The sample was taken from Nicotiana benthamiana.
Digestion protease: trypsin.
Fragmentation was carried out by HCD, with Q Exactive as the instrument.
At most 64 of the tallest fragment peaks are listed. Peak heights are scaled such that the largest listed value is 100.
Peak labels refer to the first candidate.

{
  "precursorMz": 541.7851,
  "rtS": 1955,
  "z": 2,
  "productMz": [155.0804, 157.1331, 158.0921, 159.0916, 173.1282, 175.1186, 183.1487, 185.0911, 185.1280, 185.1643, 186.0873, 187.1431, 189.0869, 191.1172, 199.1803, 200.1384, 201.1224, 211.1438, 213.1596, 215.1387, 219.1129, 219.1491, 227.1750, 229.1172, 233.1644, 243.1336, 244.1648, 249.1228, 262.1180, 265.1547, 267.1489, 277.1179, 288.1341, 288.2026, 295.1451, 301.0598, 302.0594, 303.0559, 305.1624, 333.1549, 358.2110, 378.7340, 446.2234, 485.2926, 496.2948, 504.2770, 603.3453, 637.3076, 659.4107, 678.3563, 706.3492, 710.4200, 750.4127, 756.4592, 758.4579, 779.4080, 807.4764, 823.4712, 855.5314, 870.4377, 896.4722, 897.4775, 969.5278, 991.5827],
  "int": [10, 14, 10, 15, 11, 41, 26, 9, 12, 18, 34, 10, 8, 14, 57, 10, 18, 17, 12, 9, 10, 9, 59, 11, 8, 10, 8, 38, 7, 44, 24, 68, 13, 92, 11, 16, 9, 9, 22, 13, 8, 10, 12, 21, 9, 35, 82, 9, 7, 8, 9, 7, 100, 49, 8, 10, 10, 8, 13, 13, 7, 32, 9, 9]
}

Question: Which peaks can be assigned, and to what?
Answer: {"y1": 175.12, "y2": 288.20, "y4": 504.28, "y5": 603.35, "y6": 750.41, "y7": 897.48, "b3": 186.09, "b4": 333.15, "a3": 158.09, "a4": 305.16}

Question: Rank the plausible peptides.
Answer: GGAFFVTDLR
Estimated confidence: 0.99

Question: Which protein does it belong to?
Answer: Zeaxanthin epoxidase, chloroplastic (LOC104218557, A0A1U7VLZ2, Nicotiana sylvestris), residues 590 to 599 (shared; other genes: 2).